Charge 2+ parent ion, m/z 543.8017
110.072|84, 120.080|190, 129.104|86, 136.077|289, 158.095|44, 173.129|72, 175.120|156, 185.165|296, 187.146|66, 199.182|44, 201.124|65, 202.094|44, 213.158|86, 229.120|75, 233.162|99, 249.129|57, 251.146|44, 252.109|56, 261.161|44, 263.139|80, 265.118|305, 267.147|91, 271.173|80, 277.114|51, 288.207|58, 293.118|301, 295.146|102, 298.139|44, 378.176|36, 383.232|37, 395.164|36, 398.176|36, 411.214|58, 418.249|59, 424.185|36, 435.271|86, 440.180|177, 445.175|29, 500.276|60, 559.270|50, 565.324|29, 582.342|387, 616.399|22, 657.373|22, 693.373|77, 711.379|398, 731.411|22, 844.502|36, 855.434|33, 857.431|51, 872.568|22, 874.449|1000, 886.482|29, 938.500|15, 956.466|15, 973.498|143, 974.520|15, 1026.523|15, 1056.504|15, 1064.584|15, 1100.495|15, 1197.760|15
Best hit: LVYEFFLR (confidence 70%); alternatively LVYEFFIR (confidence 25%)
These differ only by I and L, which have the same mass.
Peak labels for the leading candidate:
120.080 imm. F
136.077 imm. Y
158.095 y1-NH3
175.120 y1
185.165 a2
213.158 b2
261.161 int FL
263.139 int VY
271.173 y2-NH3
288.207 y2
295.146 int FF
418.249 y3-NH3
424.185 int EFF
435.271 y3
440.180 int YEF
565.324 y4-NH3
582.342 y4
693.373 y5-H2O
711.379 y5
857.431 y6-NH3
874.449 y6
973.498 y7

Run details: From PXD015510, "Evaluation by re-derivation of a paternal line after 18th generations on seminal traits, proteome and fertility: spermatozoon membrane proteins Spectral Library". The sample is from Oryctolagus cuniculus cuniculus. Conditions of this sample: strain: paternal line R; material: spermatozoa. Cleavage enzyme: trypsin. Measurements were performed with TripleTOF 5600 as the instrument.